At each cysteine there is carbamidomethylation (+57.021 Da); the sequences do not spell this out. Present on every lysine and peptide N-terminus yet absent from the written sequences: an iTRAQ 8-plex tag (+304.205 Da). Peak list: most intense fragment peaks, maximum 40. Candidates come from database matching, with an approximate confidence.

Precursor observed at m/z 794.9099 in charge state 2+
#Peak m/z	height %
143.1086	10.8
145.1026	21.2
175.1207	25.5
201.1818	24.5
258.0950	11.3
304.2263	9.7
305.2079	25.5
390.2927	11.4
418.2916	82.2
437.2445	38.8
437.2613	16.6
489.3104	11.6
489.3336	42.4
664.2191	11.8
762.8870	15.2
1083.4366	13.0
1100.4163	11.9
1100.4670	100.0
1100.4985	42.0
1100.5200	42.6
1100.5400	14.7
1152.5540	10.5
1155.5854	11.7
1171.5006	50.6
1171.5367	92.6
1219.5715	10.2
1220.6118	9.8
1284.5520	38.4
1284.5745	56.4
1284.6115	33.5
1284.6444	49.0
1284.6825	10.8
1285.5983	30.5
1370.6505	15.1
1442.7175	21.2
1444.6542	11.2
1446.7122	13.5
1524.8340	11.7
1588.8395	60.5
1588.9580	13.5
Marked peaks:
| m/z | ion |
|---|---|
| 175.12 | y1 |
| 418.29 | b1 |
| 437.24 | y3 |
| 489.33 | b2 |
| 1083.44 | y8-NH3 |
| 1100.50 | y8 |
| 1152.55 | b7 |
| 1171.54 | y9 |
Candidate peptides:
- IAPCYQDYVR (prob. 90%)
Formula: C64[13C]7H109N18[15N]O20S
Backbone bonds with an ion: 4 of 9
Protein: Integrin subunit alpha 4 (ITGA4, A0ABI7YWT4)
Residues: 183-192
Protein's organism: Felis catus
Precursor neutral mass: 1587.805 Da
Residues whose order the peaks leave open: P3-D7, Y8-V9

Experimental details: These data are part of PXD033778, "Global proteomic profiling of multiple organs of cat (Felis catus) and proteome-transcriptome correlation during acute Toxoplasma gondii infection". The sample was obtained from Felis catus. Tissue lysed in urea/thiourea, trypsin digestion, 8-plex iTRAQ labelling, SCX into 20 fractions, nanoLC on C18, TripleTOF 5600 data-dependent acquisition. Experimental condition: time: 7 days post-infection. For digestion, trypsin was used. For these measurements the instrument was TripleTOF 5600.